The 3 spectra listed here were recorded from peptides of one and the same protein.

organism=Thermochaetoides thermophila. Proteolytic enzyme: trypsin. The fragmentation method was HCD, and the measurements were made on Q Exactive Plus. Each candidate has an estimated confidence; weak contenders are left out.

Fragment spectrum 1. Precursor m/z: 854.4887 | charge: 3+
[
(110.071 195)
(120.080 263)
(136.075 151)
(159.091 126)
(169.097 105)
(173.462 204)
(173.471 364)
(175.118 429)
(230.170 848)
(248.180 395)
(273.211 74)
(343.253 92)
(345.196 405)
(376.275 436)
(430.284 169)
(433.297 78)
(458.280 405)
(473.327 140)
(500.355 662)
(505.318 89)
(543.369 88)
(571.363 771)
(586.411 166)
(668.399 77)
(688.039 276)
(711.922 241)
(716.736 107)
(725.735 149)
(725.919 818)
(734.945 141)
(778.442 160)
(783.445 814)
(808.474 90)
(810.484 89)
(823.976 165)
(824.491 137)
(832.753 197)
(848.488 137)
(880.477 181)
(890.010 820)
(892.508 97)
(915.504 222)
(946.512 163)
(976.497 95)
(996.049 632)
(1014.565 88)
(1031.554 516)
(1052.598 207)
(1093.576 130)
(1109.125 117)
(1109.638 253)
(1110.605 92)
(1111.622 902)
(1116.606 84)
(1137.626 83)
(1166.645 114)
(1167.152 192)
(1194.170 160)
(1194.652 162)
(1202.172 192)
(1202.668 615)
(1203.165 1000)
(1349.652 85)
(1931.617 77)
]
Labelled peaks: [(1111.622, "y9"), (230.170, "intact tag"), (890.010, "y12 2+"), (725.919, "b8 2+"), (783.445, "b5"), (571.363, "b3"), (500.355, "y4"), (996.049, "y14 2+"), (1031.554, "b13 2+"), (175.118, "y1"), (458.280, "b2"), (345.196, "b1"), (120.080, "imm. F"), (915.504, "y7"), (1052.598, "y15 2+"), (110.071, "imm. H"), (880.477, "int(PDYFK(+229.16))"), (430.284, "a2"), (823.976, "b10 2+"), (946.512, "b6"), (778.442, "y6"), (1194.170, "b16 2+"), (136.075, "imm. Y"), (734.945, "y10 2+"), (848.488, "precursor-H2O 3+"), (1093.576, "b7"), (1109.125, "y16 2+"), (892.508, "b11 2+"), (808.474, "y11 2+"), (543.369, "a3"), (1014.565, "y8"), (1137.626, "b15 2+"), (668.399, "int(YFK(+229.16))")]
Peptide call: (+229.16)-DILPDYFK(+229.16)PVHYDLVIR (99%)

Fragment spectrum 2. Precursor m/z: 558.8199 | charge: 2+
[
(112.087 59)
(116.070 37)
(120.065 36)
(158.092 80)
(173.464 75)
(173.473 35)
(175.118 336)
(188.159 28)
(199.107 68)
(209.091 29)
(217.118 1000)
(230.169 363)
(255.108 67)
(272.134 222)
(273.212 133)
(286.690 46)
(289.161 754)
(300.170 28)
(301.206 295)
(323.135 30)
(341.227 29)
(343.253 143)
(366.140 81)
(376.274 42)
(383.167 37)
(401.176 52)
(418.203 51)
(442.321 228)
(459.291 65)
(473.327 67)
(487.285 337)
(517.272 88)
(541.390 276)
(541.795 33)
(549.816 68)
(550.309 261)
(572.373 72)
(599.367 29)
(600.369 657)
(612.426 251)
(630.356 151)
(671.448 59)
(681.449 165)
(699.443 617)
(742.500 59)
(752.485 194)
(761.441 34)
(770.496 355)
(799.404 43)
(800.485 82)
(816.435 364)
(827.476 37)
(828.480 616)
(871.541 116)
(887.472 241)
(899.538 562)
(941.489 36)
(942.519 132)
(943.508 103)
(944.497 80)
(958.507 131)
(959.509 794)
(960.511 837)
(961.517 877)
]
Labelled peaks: [(289.161, "y2"), (600.369, "b3"), (699.443, "b4"), (828.480, "b5"), (816.435, "y6"), (230.169, "intact tag"), (487.285, "b2"), (175.118, "y1"), (301.206, "b1"), (550.309, "precursor-NH3 2+"), (272.134, "y2-NH3"), (630.356, "y5"), (273.212, "a1"), (942.519, "b6"), (517.272, "y4"), (800.485, "a5"), (158.092, "y1-NH3"), (572.373, "a3"), (549.816, "precursor-H2O 2+"), (459.291, "a2"), (112.087, "imm. R-NH3"), (401.176, "y3-NH3"), (418.203, "y3"), (799.404, "y6-NH3"), (300.170, "int(WL)")]
Peptide call: (+229.16)-AWLVENR (99%)

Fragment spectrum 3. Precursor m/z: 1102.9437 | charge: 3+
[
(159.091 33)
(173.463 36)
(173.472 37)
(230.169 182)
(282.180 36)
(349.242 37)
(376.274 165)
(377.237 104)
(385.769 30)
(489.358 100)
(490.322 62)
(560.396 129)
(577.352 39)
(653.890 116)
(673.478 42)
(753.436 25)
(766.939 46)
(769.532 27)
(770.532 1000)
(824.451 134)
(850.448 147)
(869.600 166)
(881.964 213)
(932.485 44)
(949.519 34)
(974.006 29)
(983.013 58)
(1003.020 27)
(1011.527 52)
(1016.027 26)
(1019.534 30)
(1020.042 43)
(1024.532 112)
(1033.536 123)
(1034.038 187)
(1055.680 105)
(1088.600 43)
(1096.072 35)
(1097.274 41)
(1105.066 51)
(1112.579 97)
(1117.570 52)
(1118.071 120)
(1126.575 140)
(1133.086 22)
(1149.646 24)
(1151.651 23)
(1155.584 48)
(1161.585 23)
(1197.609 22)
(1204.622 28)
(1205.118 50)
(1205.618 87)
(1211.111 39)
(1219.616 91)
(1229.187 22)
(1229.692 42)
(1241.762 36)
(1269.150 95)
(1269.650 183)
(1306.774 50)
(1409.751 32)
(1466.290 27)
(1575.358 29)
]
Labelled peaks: [(770.532, "y5"), (881.964, "b12 2+"), (1034.038, "b15 2+ M+1"), (1269.650, "b18 2+ M+1"), (230.169, "intact tag"), (869.600, "y6"), (376.274, "y1"), (850.448, "b6"), (1126.575, "b16 2+"), (824.451, "b11 2+"), (560.396, "y3"), (1033.536, "b15 2+"), (1118.071, "b16-NH3 2+"), (653.890, "b8 2+"), (1024.532, "b15-H2O 2+"), (1055.680, "y7"), (377.237, "b1"), (489.358, "y2"), (1269.150, "b18 2+"), (1219.616, "b17 2+"), (490.322, "b2"), (983.013, "b14 2+"), (1117.570, "b16-H2O 2+"), (1306.774, "b8"), (766.939, "b10 2+"), (932.485, "b13 2+"), (673.478, "y4"), (1229.692, "y17 2+ M+1"), (1097.274, "precursor-NH3 3+"), (1211.111, "b17-NH3 2+"), (577.352, "b3"), (349.242, "a1"), (282.180, "int(PLA)"), (1241.762, "y8"), (949.519, "b7"), (159.091, "imm. W"), (385.769, "y5 2+"), (974.006, "b14-H2O 2+"), (1466.290, "b22 2+"), (1229.187, "y17 2+")]
Peptide call: (+229.16)-FLSTGDVK(+229.16)PEDDTTTWWVPLALK(+229.16) (99%)

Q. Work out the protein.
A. Aminopeptidase (CTHT_0020550, G0S3C8, Chaetomium thermophilum).

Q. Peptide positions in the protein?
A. DILPDYFKPVHYDLVIR (5-21), FLSTGDVKPEDDTTTWWVPLALK (488-510), AWLVENR (876-882).

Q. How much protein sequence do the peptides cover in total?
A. 5%, that is 47 of 884 residues.